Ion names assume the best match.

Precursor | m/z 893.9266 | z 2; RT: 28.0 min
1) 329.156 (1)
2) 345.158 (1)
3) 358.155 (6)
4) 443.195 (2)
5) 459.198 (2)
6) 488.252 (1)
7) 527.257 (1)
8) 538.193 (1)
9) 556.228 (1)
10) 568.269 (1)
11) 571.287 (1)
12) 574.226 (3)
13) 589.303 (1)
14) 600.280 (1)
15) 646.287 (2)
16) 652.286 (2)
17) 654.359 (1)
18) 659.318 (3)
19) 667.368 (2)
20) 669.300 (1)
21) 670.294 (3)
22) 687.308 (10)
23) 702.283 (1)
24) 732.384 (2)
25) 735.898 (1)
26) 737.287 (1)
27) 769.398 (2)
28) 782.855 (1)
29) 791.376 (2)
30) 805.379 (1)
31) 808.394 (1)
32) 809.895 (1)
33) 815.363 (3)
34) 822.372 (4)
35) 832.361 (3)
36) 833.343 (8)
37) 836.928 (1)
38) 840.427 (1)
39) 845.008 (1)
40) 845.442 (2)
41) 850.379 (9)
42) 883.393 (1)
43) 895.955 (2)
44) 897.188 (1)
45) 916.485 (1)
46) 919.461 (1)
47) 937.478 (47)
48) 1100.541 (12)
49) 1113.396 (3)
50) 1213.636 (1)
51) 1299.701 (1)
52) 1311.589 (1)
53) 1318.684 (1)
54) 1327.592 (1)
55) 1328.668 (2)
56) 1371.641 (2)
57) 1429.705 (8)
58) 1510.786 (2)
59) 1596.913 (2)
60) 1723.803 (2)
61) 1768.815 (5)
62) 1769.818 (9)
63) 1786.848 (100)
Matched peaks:
m/z 654.359: y6
m/z 769.398: y7 +D
m/z 840.427: y8 +A
m/z 937.478: y9 +P
m/z 1100.541: y10 +Y
m/z 1213.636: y11 +L
m/z 1328.668: y12 +D
m/z 1429.705: y13 +T
m/z 808.394: y14++ +W
m/z 358.155: b3 +NGW
m/z 459.198: b4 +T
m/z 574.226: b5 +D
m/z 687.308: b6 +L
m/z 850.379: b7 +Y
m/z 919.461: y9-H2O
m/z 556.228: b5-H2O
m/z 669.300: b6-H2O
m/z 670.294: b6-NH3
m/z 832.361: b7-H2O
m/z 833.343: b7-NH3
m/z 659.318: a6
m/z 1786.848: parent
m/z 345.158: int GWT
Candidates, best first:
1) NGWTDLYPADVQ(+0.98)AHAK (90%)
Mods: deamidation on Q12; Molecular formula: C80H115N21O26; Cleavages seen: 9 of 15; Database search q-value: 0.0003; Observed mass: 1785.839 Da

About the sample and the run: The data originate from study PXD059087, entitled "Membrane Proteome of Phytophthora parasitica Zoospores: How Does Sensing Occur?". The biological material was derived from Phytophthora nicotianae. Sample details: material: zoospore flagella membrane fraction; time: zoospore stage; medium: V8 liquid medium, then 2% water agar for 7 days, zoospores released in water; extract: membrane-enriched (Mem-PER), SDS-PAGE gel band in-gel tryptic digest. Protein cleavage by trypsin. Instrument for these spectra: timsTOF Pro.